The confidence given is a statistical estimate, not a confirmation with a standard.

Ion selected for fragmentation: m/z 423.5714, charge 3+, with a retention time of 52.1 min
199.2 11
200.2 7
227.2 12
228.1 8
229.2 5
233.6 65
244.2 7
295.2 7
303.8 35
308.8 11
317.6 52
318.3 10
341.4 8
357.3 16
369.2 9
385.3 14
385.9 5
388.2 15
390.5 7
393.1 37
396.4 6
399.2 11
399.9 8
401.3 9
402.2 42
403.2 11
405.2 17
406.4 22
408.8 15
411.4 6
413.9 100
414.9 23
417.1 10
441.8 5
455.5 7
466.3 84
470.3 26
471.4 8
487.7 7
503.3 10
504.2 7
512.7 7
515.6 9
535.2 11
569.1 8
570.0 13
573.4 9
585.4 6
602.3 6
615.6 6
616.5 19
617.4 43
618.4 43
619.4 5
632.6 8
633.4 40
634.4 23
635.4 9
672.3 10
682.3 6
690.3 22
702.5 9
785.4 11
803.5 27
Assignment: EAHKAPVFIEK 40%; else TPQVYTIPPPR 30%
Another sequence also explains some of the peaks.
Marked peaks (top candidate):
803.5 → y7
402.2 → y7++
535.2 → y9++
233.6 → b4++
317.6 → b6++
308.8 → b6-H2O++
466.3 → b4 or y8++

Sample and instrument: Species listed for the study: Mus musculus and Rattus norvegicus. Sample details: material: brain plasma membrane-enriched fraction; extract: solubilised in ComplexioLyte CL-91. Digestion: trypsin. Low-resolution MS/MS; allow 0.5 m/z on fragment masses.